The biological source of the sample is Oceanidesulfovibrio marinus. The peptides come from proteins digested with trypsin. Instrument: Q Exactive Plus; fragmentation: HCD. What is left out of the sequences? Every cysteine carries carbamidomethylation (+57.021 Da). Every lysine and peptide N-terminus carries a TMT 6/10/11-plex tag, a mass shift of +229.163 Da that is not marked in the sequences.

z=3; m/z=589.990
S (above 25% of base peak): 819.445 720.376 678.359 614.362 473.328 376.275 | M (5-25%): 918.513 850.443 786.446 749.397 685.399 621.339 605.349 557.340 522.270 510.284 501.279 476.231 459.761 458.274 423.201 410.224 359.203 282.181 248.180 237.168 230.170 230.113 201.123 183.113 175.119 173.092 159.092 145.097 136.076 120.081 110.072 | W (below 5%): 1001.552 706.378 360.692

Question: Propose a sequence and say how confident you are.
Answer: {"DLFDVVTAGVVTM[Oxidation]R": "secure"}

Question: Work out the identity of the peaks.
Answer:
120.081	imm. F
145.097	internal-TA-CO
173.092	internal-TA
175.119	y1
183.113	internal-VT-H2O
201.123	internal-VT
230.113	internal-TAG
230.170	whole tag
359.203	y3-CH4SO
423.201	y3
458.274	y4-CH4SO
522.270	y4
557.340	y5-CH4SO
605.349	b3
614.362	y6-CH4SO
621.339	y5
678.359	y6
685.399	y7-CH4SO
720.376	b4
749.397	y7
786.446	y8-CH4SO
819.445	b5
850.443	y8
918.513	b6
1001.552	b7-H2O